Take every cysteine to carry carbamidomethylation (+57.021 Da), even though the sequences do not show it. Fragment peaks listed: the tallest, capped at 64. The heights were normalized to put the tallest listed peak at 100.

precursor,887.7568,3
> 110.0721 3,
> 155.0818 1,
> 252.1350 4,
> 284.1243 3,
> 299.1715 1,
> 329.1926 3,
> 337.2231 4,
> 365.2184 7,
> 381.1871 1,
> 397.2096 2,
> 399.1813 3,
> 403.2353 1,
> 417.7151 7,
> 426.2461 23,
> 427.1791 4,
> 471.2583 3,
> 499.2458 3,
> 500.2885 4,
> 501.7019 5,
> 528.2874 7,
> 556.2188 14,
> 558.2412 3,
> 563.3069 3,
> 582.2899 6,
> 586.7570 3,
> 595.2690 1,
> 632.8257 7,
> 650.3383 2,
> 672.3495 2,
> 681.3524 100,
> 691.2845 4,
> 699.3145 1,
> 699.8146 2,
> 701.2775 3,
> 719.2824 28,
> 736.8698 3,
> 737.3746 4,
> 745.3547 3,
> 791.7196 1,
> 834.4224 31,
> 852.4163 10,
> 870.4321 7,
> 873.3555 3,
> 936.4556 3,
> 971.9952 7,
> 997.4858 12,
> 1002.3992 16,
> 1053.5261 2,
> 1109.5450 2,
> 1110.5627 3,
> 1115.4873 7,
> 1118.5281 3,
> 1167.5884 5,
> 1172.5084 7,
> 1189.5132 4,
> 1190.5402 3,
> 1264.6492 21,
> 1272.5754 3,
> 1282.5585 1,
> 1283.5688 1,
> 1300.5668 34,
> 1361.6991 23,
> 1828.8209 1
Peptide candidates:
- ASMHEYPGELGQPPGLYPSSHPPGR (confident)
Theoretical neutral mass: 2660.2442 Da
Mass error: +1.7 ppm
Intensity explained: 88%
Bonds covered: 18 of 24
Protein: Voltage-dependent L-type calcium channel subunit beta-1 (CACNB1, Q02641)
Species: Homo sapiens
Order not shown by the fragments: A1-H4, P7-G8, P23-R25
Fragment annotation:
> 110.0721 3 [imm(H)],
> 155.0818 1 [PG internal],
> 252.1350 4 [PPG internal],
> 284.1243 3 [PGE internal],
> 299.1715 1 [LGQ internal],
> 329.1926 3 [y3],
> 337.2231 4 [unassigned],
> 365.2184 7 [PPGL internal],
> 381.1871 1 [unassigned],
> 397.2096 2 [PGEL internal],
> 399.1813 3 [a4],
> 403.2353 1 [unassigned],
> 417.7151 7 [y8²⁺],
> 426.2461 23 [y4],
> 427.1791 4 [b4],
> 471.2583 3 [unassigned],
> 499.2458 3 [y9²⁺],
> 500.2885 4 [unassigned],
> 501.7019 5 [b9²⁺],
> 528.2874 7 [unassigned],
> 556.2188 14 [b5],
> 558.2412 3 [b10²⁺],
> 563.3069 3 [y5],
> 582.2899 6 [PGELGQ internal],
> 586.7570 3 [b11²⁺],
> 595.2690 1 [unassigned],
> 632.8257 7 [y12²⁺],
> 650.3383 2 [y6],
> 672.3495 2 [y13-H2O²⁺],
> 681.3524 100 [y13²⁺],
> 691.2845 4 [a6],
> 699.3145 1 [b13²⁺],
> 699.8146 2 [unassigned],
> 701.2775 3 [b6-H2O],
> 719.2824 28 [b6],
> 736.8698 3 [y14-NH3²⁺],
> 737.3746 4 [y7],
> 745.3547 3 [unassigned],
> 791.7196 1 [unassigned],
> 834.4224 31 [y8],
> 852.4163 10 [unassigned],
> 870.4321 7 [unassigned],
> 873.3555 3 [b8],
> 936.4556 3 [unassigned],
> 971.9952 7 [y19²⁺],
> 997.4858 12 [y9],
> 1002.3992 16 [b9],
> 1053.5261 2 [y20²⁺],
> 1109.5450 2 [y21-NH3²⁺],
> 1110.5627 3 [y10],
> 1115.4873 7 [b10],
> 1118.5281 3 [unassigned],
> 1167.5884 5 [y11],
> 1172.5084 7 [b11],
> 1189.5132 4 [unassigned],
> 1190.5402 3 [unassigned],
> 1264.6492 21 [y12],
> 1272.5754 3 [a12],
> 1282.5585 1 [b12-H2O],
> 1283.5688 1 [b12-H2O 13C],
> 1300.5668 34 [b12],
> 1361.6991 23 [y13],
> 1828.8209 1 [unassigned]

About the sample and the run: This sample is of Homo sapiens origin. For these spectra the fragmentation method was HCD.